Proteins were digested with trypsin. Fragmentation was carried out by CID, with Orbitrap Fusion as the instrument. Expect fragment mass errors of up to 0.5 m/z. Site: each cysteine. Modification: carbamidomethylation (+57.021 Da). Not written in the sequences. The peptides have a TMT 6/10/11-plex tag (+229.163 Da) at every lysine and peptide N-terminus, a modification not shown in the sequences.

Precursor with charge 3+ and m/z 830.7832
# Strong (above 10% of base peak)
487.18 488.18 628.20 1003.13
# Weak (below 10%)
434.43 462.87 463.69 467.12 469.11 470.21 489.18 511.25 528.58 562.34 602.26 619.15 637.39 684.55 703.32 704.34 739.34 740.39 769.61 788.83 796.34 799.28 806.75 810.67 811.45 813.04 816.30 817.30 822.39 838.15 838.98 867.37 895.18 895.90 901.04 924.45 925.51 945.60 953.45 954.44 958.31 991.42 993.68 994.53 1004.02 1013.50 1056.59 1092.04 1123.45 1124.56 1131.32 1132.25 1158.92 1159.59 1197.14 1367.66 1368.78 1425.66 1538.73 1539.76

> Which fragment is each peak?
487.18 [y4], 703.32 [y6], 816.30 [y7], 953.45 [y8], 1123.45 [y10], 924.45 [b8], 628.20 [b11 2+], 838.15 [b15 2+], 993.68 [b18-H2O 2+], 488.18 [y4 M+1], 704.34 [y6 M+1], 817.30 [y7 M+1]

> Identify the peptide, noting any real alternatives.
PAIVEAGGMQALGLHLTDPSQR
Confidence in the match: 99%
Alternatives: none

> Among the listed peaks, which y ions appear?
y4, y6, y7, y8 and y10.

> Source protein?
Catenin beta-1 (CTNNB1, P35222), residues 355 to 376.

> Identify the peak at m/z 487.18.
The m/z 487.18 peak is y4, meaning the last 4 residues (PSQR), charge 1+.

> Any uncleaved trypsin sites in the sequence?
Zero.